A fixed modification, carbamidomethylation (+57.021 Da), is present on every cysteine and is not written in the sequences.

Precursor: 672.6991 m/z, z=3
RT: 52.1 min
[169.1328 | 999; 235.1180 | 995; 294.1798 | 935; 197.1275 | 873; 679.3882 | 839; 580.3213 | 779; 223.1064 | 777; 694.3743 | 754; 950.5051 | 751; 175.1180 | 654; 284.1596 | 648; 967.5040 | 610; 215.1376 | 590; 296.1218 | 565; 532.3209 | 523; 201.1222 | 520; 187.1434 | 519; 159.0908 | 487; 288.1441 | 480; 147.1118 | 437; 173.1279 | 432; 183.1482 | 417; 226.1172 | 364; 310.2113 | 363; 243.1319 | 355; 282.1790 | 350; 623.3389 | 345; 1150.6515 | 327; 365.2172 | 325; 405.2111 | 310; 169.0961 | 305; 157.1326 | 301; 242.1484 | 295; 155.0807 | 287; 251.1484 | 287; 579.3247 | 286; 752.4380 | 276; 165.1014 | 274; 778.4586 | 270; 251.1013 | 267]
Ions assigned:
147.1118,y1 +K
294.1798,y2 +F
623.3389,y5 +SLE
694.3743,y6 +A
967.5040,y9 +SSV
235.1180,b2 +HP
532.3209,b5 +ALL
679.3882,b6 +F
778.4586,b7 +V
950.5051,b9 +DG
405.2111,y3-H2O
288.1441,b3-H2O
282.1790,int(PAL)
Assignment: HPALLFVDGVSSVASLEFK
Certainty: confident
Molecular formula: C94H146N22O27; Theoretical neutral mass: 2015.0728 Da; Cleavages seen: 10 of 18; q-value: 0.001

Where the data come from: The sample: organism: bioreactor microbial community (Methylocystis, Pseudoxanthomonas, Meiothermus); treatment: methane with selenate as electron acceptor. Protease for the digest: trypsin. Fragmentation was carried out by HCD, with Q Exactive Plus as the instrument.